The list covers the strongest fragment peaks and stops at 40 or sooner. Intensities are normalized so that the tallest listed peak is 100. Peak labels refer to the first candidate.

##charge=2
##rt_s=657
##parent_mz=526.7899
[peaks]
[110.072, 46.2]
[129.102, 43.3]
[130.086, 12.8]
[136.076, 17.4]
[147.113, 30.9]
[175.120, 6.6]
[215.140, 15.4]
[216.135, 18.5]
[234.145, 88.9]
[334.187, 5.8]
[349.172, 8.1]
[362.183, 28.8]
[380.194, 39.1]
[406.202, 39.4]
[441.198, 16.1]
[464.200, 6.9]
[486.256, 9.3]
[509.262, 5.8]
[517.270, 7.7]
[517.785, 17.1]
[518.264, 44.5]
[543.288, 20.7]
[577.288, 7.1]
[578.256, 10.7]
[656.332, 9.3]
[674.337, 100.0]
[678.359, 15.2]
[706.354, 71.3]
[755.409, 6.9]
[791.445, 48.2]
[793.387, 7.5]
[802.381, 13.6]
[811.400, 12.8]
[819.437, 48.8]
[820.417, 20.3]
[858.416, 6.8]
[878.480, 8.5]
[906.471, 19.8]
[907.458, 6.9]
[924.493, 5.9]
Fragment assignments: 129.102 y1-H2O, 130.086 y1-NH3, 136.076 imm. Y, 147.113 y1, 216.135 y2-H2O, 234.145 y2, 517.785 precursor-H2O^2, 543.288 b5, 678.359 a6, 706.354 b6, 791.445 a7, 819.437 b7, 878.480 a8, 906.471 b8
Putative peptide: REVTGYISK
Match probability: 0.99
Other candidates: none found
Formula: C46H77N13O15
Calculated mass: 1051.5662 Da
Precursor mass error: -0.9 ppm
Intensity explained: 49%
Backbone bonds with an ion: 4 of 8
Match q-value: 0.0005
From protein: Small ribosomal subunit protein uS17 (rps17, Q6LXE4)
Residues: 50-58
Species: Methanococcus maripaludis
Neutral mass: 1051.565 Da
Residues the ladder does not order: R1-G5
Apparently also in the isolation window: EIHPLDDSK (2+, m/z 527.27): 349.172 y3, 380.194 b3, 464.200 y4, 577.288 y5, 674.337 y6, 811.400 y7

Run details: The study's record names Nitratidesulfovibrio vulgaris str. Hildenborough and Methanococcus maripaludis S2. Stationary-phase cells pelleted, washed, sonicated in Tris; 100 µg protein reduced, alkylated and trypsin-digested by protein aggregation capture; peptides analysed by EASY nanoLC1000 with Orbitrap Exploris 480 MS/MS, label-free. Sample conditions: treatment: monoculture; material: whole cells; medium: CCMA medium, anaerobic, 37 °C; time: stationary phase. The proteins underwent trypsin digestion. Fragmentation was carried out by HCD, with Orbitrap Exploris 480 as the instrument.